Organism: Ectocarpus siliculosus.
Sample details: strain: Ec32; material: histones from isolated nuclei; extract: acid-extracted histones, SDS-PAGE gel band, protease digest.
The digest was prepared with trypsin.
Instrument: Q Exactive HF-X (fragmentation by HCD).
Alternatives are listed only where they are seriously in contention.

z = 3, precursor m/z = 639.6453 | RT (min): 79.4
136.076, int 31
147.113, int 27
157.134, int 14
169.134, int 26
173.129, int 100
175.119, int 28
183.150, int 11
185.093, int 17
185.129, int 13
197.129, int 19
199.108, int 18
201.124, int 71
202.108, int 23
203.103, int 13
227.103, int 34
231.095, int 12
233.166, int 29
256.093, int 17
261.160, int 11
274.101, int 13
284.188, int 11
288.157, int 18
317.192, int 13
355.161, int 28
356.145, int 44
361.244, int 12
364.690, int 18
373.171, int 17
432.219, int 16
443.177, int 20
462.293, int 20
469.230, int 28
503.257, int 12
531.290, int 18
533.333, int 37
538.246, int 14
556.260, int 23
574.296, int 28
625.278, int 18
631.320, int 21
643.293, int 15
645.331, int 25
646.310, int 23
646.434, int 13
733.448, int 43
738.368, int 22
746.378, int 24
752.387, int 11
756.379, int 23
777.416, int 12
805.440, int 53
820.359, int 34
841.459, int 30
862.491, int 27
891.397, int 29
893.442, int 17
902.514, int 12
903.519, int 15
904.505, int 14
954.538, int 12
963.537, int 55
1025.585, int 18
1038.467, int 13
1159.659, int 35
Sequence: IFPSSTVFFAC(pam)DVQER [0.40] / something unlisted [0.60]
Measured neutral mass: 1915.914 Da
Ions assigned: 820.359 [y6] | 891.397 [y7] | 233.166 [a2] | 175.119 [y1] | 646.310 [y5] | 531.290 [y4] | 432.219 [y3] | 1038.467 [y8] | 261.160 [b2]